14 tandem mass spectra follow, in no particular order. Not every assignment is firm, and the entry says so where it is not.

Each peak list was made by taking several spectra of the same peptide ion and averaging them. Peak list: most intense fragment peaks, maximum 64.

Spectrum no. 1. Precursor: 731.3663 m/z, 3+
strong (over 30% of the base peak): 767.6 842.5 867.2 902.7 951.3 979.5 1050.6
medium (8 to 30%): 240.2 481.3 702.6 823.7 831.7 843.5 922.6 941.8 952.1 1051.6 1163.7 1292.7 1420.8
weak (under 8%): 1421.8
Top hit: GSFPAAQLQEIAHGLESSGHR (prob. 99%)
Mods: none; Formula: C94H146N30O31; Residues the ladder does not order: G1-F3, G14-R21
Identified fragments: 481.3 (y(9)-H2O++), 767.6 (y(14)++), 831.7 (y(15)++), 842.5 (y(8)), 843.5 (y(8) M+1), 867.2 (y(16)++), 902.7 (y(17)++), 951.3 (y(18)++), 979.5 (y(9)), 1050.6 (y(10)), 1051.6 (y(10) M+1), 1163.7 (y(11)), 1292.7 (y(12)), 1420.8 (y(13)), 1421.8 (y(13) M+1)

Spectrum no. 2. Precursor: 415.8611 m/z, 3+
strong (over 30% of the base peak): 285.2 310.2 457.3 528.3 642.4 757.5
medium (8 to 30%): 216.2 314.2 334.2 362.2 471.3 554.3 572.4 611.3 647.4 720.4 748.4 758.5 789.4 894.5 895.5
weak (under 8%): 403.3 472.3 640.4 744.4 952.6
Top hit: FGFHDAFNYK (prob. 90%)
Mods: none; Formula: C61H76N14O15; Residues the ladder does not order: F1-F3, A6-N8, Y9-K10
Identified fragments: 310.2 (y(2)), 334.2 (b(3)-H2O), 471.3 (b(4)-H2O), 472.3 (b(4)-H2O M+1), 554.3 (y(4)-NH3), 642.4 (y(5)), 757.5 (y(6)), 758.5 (y(6) M+1), 894.5 (y(7)), 895.5 (y(7) M+1)

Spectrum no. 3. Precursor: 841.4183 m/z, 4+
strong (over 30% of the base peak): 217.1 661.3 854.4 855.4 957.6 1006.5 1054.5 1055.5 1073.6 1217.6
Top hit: FSVNGKPIYHFM[+15.9949]GTSTFSQYTVVHDVSVAK (prob. 60%)
Identified fragments: 217.1 (b(2)-H2O), 854.4 (y(8)), 855.4 (y(8) M+1), 1006.5 (b(9)), 1054.5 (y(10)), 1055.5 (y(10) M+1), 1073.6 (b(19)++), 1217.6 (y(11))

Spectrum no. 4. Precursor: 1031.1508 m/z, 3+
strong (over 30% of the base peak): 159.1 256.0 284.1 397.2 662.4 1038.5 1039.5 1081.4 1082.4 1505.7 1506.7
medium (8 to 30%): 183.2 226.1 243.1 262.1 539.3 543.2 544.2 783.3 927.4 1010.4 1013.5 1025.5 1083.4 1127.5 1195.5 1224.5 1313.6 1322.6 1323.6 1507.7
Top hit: KIDDAVEGAIN[+0.9840]WLDNNQLAEVDEFEDK (prob. 80%)
Identified fragments: 159.1 (Imm-W), 262.1 (y(2)), 543.2 (b(5)), 1010.4 (y(8)), 1081.4 (y(9)), 1082.4 (y(9) M+1), 1127.5 (b(11)), 1313.6 (b(12)), 1322.6 (y(11)), 1323.6 (y(11) M+1)

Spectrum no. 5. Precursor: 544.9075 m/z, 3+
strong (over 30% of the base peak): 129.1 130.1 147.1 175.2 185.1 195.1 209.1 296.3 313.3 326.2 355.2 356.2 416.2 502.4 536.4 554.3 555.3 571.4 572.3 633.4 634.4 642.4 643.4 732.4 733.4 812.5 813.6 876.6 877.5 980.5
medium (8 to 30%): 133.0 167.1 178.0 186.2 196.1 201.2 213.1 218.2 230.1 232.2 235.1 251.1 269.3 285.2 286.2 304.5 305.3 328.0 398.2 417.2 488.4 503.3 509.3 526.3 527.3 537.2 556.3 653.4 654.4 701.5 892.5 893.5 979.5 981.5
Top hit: GHMNN[+0.9840]VSC[+57.0215]VMFHAK (prob. 65%) or GHMN[+0.9840]NVSC[+57.0215]VMFHAK (prob. 35%)
Identified fragments (first sequence): 129.1 (y(1)-H2O), 147.1 (y(1)), 167.1 (a(2)), 195.1 (b(2)), 201.2 (y(2)-NH3), 218.2 (y(2)), 326.2 (b(3)), 355.2 (y(3)), 502.4 (y(4)), 526.3 (y(13)+++), 633.4 (y(5)), 732.4 (y(6)), 892.5 (y(7)), 979.5 (y(8))

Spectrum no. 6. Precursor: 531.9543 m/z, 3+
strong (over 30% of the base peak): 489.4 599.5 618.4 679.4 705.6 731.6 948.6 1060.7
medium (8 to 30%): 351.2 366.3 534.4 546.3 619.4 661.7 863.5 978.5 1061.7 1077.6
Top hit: IAPDHLTDLEGVSVK (prob. 90%)
Mods: none; Formula: C70H116N18O24; Residues the ladder does not order: I1-A2, P3-D4, L6-D8, G11-K15
Identified fragments: 489.4 (y(5)), 534.4 (b(5)), 599.5 (y(11)++), 618.4 (y(6)), 619.4 (y(6) M+1), 705.6 (y(13)++), 731.6 (y(7)), 863.5 (b(8)), 1060.7 (y(10)), 1061.7 (y(10) M+1)

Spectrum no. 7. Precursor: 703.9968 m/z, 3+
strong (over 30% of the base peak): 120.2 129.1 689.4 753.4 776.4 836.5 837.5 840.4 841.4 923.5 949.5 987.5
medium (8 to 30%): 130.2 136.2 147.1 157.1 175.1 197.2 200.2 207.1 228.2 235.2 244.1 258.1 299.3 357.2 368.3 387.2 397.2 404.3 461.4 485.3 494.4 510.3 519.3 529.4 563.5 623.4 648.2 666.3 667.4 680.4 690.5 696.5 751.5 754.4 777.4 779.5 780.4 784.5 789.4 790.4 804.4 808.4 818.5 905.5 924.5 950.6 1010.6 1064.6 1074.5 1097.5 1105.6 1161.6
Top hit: GVLGHSDIGLSSFSSM[+15.9949]DQEK (prob. 99%)
Mods: oxidation on M16; Formula: C88H140N24O34S; Residues the ladder does not order: G1-V2, L3-I8, S15-M16, Q18-E19
Identified fragments: 120.2 (Imm-F), 129.1 (a(2) or y(1)-H2O), 147.1 (y(1)), 157.1 (b(2)), 299.3 (a(4)), 387.2 (y(3)-NH3), 404.3 (y(3)), 494.4 (y(8)++), 519.3 (y(4)), 666.3 (y(5) or b(7)), 751.5 (a(8)), 753.4 (y(6)), 754.4 (y(6) M+1), 779.5 (b(8)), 808.4 (a(9)), 818.5 (b(9)-H2O), 836.5 (b(9)), 837.5 (b(9) M+1), 840.4 (y(7)), 841.4 (y(7) M+1), 949.5 (b(10)), 950.6 (b(10) M+1), 987.5 (y(8)), 1074.5 (y(9)), 1105.6 (b(12)-H2O), 1161.6 (y(10))

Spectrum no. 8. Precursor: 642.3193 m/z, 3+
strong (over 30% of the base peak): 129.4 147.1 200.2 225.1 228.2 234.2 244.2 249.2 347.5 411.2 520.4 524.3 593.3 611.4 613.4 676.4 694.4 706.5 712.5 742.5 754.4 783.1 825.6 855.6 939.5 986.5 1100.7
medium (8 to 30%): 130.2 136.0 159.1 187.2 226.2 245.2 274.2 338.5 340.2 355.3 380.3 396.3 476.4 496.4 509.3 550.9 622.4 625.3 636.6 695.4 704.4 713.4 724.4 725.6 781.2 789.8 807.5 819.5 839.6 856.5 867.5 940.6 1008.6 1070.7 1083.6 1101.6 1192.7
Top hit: HSDALSTINMLEHELSK (prob. 99%)
Mods: none; Formula: C81H133N23O29S; Residues the ladder does not order: H1-S2
Identified fragments: 147.1 (y(1)), 225.1 (b(2)), 234.2 (y(2)), 340.2 (b(3)), 347.5 (y(3)), 411.2 (b(4)), 476.4 (y(4)), 496.4 (a(5)), 524.3 (b(5)), 550.9 (y(9)++), 593.3 (b(6)-H2O), 611.4 (b(6)), 613.4 (y(5)), 636.6 (precursor-H2O+++), 694.4 (b(7)-H2O), 695.4 (b(7)-H2O M+1), 712.5 (b(7)), 713.4 (b(7) M+1), 724.4 (y(6)-H2O), 742.5 (y(6)), 789.8 (b(14)++), 807.5 (b(8)-H2O), 825.6 (b(8)), 855.6 (y(7)), 856.5 (y(7) M+1), 939.5 (b(9)), 940.6 (b(9) M+1), 986.5 (y(8)), 1070.7 (b(10)), 1083.6 (y(9)-NH3), 1100.7 (y(9)), 1101.6 (y(9) M+1)

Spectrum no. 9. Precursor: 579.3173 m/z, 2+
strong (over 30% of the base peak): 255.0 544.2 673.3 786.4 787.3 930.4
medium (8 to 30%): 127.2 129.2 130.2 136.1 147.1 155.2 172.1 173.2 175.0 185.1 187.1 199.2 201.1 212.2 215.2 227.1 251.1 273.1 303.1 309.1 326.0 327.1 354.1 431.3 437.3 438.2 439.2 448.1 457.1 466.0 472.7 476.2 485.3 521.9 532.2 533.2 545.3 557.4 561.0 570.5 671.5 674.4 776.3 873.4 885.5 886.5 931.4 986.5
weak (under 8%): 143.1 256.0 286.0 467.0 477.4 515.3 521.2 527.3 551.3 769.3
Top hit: GNTVLELQQR (prob. 99%)
Mods: none; Formula: C48H84N16O17; Residues the ladder does not order: none
Identified fragments: 172.1 (b(2)), 175.0 (y(1)), 255.0 (b(3)-H2O), 273.1 (b(3)), 286.0 (y(2)-NH3), 303.1 (y(2)), 354.1 (b(4)-H2O), 431.3 (y(3)), 485.3 (b(5)), 527.3 (y(4)-NH3), 544.2 (y(4)), 545.3 (y(4) M+1), 551.3 (y(9)++), 570.5 (precursor-H2O++), 673.3 (y(5)), 674.4 (y(5) M+1), 769.3 (y(6)-NH3), 786.4 (y(6)), 787.3 (y(6) M+1), 885.5 (y(7)), 886.5 (y(7) M+1), 986.5 (y(8))

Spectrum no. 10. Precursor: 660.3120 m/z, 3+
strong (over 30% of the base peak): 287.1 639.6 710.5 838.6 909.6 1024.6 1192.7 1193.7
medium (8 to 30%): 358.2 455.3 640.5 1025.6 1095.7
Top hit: GGGDADAGGEPADAQATLHIR (prob. 90%)
Mods: none; Formula: C80H127N27O32; Residues the ladder does not order: G1-D4, D6-E10, T17-R21
Identified fragments: 287.1 (b(4)), 358.2 (b(5)), 455.3 (b(6)-H2O), 639.6 (y(5)), 640.5 (y(5) M+1), 710.5 (y(6)), 838.6 (y(7)), 909.6 (y(8)), 1024.6 (y(9)), 1025.6 (y(9) M+1), 1095.7 (y(10)), 1192.7 (y(11)), 1193.7 (y(11) M+1)

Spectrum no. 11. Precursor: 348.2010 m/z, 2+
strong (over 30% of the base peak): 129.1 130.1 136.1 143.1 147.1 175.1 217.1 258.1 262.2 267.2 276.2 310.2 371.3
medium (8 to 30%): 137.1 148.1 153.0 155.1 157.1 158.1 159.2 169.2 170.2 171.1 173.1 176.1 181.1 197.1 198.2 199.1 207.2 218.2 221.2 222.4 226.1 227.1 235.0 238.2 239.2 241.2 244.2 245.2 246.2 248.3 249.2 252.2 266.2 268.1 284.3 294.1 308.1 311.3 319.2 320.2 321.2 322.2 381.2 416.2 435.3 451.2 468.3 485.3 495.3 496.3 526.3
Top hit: GAAALHR (prob. 75%)
Identified fragments: 129.1 (b(2)), 175.1 (y(1))

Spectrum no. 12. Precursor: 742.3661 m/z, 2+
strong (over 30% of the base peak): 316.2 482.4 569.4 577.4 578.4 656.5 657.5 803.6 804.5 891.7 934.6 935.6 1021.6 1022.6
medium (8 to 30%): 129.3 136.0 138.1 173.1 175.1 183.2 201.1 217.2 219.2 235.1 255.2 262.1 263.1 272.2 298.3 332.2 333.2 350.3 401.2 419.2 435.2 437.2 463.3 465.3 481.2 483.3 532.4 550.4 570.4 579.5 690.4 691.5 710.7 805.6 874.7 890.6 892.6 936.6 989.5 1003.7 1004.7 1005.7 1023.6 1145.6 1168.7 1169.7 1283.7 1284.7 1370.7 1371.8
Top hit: ISDFSMFSSPLPR (prob. 99%)
Mods: none; Formula: C67H102N16O20S; Residues the ladder does not order: P10-L11
Identified fragments: 173.1 (a(2)), 175.1 (y(1)), 183.2 (b(2)-H2O), 201.1 (b(2)), 255.2 (y(2)-NH3), 272.2 (y(2)), 298.3 (b(3)-H2O), 316.2 (b(3)), 435.2 (a(4)), 463.3 (b(4)), 465.3 (y(4)-NH3), 482.4 (y(4)), 483.3 (y(4) M+1), 532.4 (b(5)-H2O), 550.4 (b(5)), 569.4 (y(5)), 570.4 (y(5) M+1), 656.5 (y(6)), 657.5 (y(6) M+1), 803.6 (y(7)), 804.5 (y(7) M+1), 934.6 (y(8)), 935.6 (y(8) M+1), 1021.6 (y(9)), 1022.6 (y(9) M+1), 1168.7 (y(10)), 1283.7 (y(11)), 1284.7 (y(11) M+1), 1370.7 (y(12)), 1371.8 (y(12) M+1)

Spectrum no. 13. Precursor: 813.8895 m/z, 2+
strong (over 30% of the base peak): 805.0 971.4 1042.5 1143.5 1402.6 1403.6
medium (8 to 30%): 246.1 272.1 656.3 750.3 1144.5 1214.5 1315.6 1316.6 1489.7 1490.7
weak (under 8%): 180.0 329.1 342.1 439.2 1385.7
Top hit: HSSTATAPALEDSSPR (prob. 99%)
Mods: none; Formula: C66H107N21O27; Residues the ladder does not order: P8-S14, P15-R16
Identified fragments: 272.1 (y(2)), 342.1 (y(3)-NH3), 656.3 (b(7)), 805.0 (precursor-H2O++), 971.4 (y(9)), 1042.5 (y(10)), 1143.5 (y(11)), 1144.5 (y(11) M+1), 1214.5 (y(12)), 1315.6 (y(13)), 1316.6 (y(13) M+1), 1385.7 (y(14)-NH3), 1402.6 (y(14)), 1403.6 (y(14) M+1), 1489.7 (y(15)), 1490.7 (y(15) M+1)

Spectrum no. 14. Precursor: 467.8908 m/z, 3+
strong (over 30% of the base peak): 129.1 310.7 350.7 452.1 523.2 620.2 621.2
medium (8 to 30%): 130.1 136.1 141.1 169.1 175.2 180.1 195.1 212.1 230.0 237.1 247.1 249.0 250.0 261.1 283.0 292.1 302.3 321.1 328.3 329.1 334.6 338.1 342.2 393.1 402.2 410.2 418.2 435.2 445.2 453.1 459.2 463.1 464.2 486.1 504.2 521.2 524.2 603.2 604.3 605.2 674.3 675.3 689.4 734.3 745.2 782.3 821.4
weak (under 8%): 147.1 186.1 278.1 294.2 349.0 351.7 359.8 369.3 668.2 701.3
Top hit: KTYQM[+15.9949]NPANYR (prob. 99%)
Mods: oxidation on M5; Formula: C60H92N18O19S; Residues the ladder does not order: K1-T2
Identified fragments: 136.1 (Imm-Y), 175.2 (y(1)), 212.1 (b(2)-H2O), 230.0 (b(2)), 261.1 (b(4)++), 310.7 (y(5)++), 321.1 (y(2)-NH3), 334.6 (b(5)++), 338.1 (y(2)), 393.1 (b(3)), 452.1 (y(3)), 453.1 (y(3) M+1), 504.2 (b(4)-NH3), 521.2 (b(4)), 523.2 (y(4)), 524.2 (y(4) M+1), 620.2 (y(5)), 621.2 (y(5) M+1), 668.2 (b(5)), 734.3 (y(6)), 782.3 (b(6))

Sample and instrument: The sample was prepared from Zea mays. Peptides were fragmented with HCD. Fragment tolerance: 0.5 m/z.